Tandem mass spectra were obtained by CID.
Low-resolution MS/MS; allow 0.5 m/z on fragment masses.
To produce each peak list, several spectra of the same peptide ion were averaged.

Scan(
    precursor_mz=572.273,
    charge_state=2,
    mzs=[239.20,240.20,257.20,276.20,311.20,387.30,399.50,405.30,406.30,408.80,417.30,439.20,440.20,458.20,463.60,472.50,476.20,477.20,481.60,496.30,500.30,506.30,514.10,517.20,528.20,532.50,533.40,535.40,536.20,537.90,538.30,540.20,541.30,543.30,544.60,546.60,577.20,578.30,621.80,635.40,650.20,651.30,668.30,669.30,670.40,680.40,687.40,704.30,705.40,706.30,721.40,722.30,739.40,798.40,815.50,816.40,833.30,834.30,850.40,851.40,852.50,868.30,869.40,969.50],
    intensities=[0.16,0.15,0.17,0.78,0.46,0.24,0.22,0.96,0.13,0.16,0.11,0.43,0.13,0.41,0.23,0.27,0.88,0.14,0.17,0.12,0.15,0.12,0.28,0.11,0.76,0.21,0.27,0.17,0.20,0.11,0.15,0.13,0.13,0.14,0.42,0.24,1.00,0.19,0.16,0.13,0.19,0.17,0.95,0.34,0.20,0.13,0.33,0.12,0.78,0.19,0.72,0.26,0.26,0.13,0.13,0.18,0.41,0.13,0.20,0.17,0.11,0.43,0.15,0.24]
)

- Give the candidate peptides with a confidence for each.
  * Q[Gln->pyro-Glu]AQQQTAETR (prob. 0.99)

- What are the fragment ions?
  y(5) at 577.20, y(3) at 405.30, b(6) at 668.30, y(4) at 476.20, y(6) at 705.40, y(2) at 276.20, b(7)-18 at 721.40, b(3) at 311.20, b(8) at 868.30, b(4) at 439.20, y(7) at 833.30, b(6) M+1 at 669.30, b(7) at 739.40, b(9) at 969.50, b(8)-18 at 850.40, y(6) M+1 at 706.30, y(5) M+1 at 578.30, y(7)-17 at 816.40, b(8) M+1 at 869.40, y(4) M+1 at 477.20, b(4) M+1 at 440.20, y(3) M+1 at 406.30, y(7) M+1 at 834.30, y(7)(2+) at 417.30